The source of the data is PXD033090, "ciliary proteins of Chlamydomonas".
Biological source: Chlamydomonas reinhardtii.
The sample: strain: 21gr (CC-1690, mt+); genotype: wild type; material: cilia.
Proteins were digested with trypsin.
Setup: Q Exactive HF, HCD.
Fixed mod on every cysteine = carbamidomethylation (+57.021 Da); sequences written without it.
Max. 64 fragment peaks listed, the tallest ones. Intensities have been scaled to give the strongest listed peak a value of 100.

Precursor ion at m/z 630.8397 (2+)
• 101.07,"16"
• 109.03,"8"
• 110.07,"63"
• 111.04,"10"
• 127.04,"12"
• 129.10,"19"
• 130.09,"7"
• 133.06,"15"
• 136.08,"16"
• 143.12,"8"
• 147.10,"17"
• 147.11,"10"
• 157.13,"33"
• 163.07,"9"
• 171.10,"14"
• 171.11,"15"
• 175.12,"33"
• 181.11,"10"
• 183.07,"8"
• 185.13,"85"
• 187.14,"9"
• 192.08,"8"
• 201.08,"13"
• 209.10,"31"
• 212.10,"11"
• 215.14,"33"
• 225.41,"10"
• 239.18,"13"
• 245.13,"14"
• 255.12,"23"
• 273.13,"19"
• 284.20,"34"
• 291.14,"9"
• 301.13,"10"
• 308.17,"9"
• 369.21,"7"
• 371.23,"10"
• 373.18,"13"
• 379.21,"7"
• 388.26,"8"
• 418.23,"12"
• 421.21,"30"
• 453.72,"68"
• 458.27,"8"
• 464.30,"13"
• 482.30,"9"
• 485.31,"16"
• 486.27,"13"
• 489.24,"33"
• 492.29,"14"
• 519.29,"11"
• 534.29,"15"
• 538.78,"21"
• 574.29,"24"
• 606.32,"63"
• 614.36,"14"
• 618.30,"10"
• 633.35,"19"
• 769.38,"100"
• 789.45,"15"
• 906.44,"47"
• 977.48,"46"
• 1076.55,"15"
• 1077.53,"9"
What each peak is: 110.07: imm(H); 136.08: imm(Y); 143.12: int(AV-CO); 157.13: a2+; 171.11: int(AV); 175.12: y1+; 181.11: int(AH-CO); 185.13: b2+; 209.10: int(AH); 245.13: y2-NH3+; 273.13: int(HY-CO); 284.20: b3+; 301.13: int(HY); 308.17: int(VAH); 379.21: int(AVAH); 453.72: y8++; 464.30: a5+; 489.24: y9++; 492.29: b5+; 519.29: y5+; 538.78: y10++; 574.29: y11++; 606.32: y6+; 769.38: y7+; 906.44: y8+; 977.48: y9+; 1076.55: y10+
Leading candidate: IAVAHYSTGVSR
Confidence: 99%
Elemental formula: C55H89N17O17
Mass error: +2.1 ppm
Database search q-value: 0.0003
Protein's organism: Chlamydomonas reinhardtii
Precursor neutral mass: 1259.665 Da